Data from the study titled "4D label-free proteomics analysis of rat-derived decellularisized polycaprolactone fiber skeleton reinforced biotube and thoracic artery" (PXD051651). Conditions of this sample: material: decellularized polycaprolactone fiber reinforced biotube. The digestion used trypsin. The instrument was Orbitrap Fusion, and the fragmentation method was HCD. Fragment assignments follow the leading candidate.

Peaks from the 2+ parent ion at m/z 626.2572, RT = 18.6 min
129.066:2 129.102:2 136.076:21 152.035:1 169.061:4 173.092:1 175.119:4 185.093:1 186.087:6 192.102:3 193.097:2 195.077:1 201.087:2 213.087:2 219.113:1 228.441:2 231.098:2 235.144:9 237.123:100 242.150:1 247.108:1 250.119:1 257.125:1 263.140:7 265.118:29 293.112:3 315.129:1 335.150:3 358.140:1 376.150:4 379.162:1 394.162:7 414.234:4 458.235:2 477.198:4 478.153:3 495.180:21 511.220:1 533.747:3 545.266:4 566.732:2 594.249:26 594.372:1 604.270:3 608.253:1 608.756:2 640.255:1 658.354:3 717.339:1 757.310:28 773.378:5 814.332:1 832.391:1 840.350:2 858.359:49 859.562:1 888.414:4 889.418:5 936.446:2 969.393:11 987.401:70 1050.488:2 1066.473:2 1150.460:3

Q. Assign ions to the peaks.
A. 175.119 y1 +R, 335.150 y2 +C(+57.02), 495.180 y3 +C(+57.02), 594.249 y4 +V, 757.310 y5 +Y, 379.162 y5^2+, 858.359 y6 +T, 987.401 y7 +E, 1150.460 y8 +Y, 265.118 b2 +TY, 394.162 b3 +E, 478.153 y3-17, 840.350 y6-18, 969.393 y7-18, 566.732 y8-18^2+, 247.108 b2-18, 376.150 b3-18, 477.198 b4-18, 640.255 b5-18, 237.123 a2, 213.087 ET-18 internal, 231.098 ET internal, 235.144 YV-28 internal, 263.140 YV internal, 293.112 YE internal, 136.076 imm(Y)

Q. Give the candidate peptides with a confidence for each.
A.
- TYETYVC(+57.02)C(+57.02)R, confident
Likely co-fragmented peptide: AENYDISPADR (2+, m/z 625.79): 201.087 b2, 315.129 b3, 458.235 y4, 545.266 y5, 658.354 y6, 773.378 y7, 936.446 y8, 1050.488 y9